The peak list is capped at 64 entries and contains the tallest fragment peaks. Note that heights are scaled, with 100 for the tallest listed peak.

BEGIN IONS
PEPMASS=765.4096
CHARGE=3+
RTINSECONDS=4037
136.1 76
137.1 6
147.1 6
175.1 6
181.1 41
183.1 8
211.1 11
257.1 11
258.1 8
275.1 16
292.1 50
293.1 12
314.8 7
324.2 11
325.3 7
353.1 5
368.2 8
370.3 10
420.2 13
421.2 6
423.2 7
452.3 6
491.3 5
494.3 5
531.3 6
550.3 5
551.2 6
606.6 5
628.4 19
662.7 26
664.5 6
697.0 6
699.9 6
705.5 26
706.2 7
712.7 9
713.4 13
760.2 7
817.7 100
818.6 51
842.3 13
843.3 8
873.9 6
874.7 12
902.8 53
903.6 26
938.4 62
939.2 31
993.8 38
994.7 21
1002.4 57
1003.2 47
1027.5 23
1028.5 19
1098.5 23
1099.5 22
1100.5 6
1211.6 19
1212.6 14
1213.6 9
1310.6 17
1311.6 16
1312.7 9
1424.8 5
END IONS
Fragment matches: 175.1 y1 +R; 550.3 y6; 713.4 y7 +Y; 842.3 y8 +E; 1027.5 y10 +GK; 1098.5 y11 +A; 1211.6 y12 +L; 606.6 y12^2+; 1310.6 y13 +V; 712.7 y14^2+ +I; 817.7 y16^2+ +PL; 873.9 y17^2+ +L; 902.8 y18^2+ +G; 938.4 y19^2+ +A; 1002.4 y20^2+ +Q; 292.1 b2 +YQ; 420.2 b3 +Q; 491.3 b4 +A; 531.3 b5-NH3; 136.1 imm Y; 843.3 y8 iso1; 1028.5 y10 iso1; 1212.6 y12 iso1; 1311.6 y13 iso1
Top hit: YQQAGLPLIVLAGKEYGSGSSR
Match confidence: 0.99
Alternative assignments: -
Chemical formula: C102H164N28O32
Theoretical neutral mass: 2293.2066 Da
Intensity explained: 52%
Bond coverage: 14 of 21
Order taken from the database: Y1-Q2, P7-L8, G13-K14, G17-S21

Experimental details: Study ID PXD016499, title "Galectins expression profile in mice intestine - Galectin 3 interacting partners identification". Species: Mus musculus. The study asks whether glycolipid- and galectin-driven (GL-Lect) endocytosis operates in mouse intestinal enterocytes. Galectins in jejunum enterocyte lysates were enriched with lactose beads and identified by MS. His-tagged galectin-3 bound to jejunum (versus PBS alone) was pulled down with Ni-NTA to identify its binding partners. Recorded for this sample: strain: C57BL/6; material: jejunum enterocytes. Protein cleavage by trypsin. Spectra were acquired by HCD fragmentation. Fragments were measured at unit resolution, so match them within 0.5 m/z.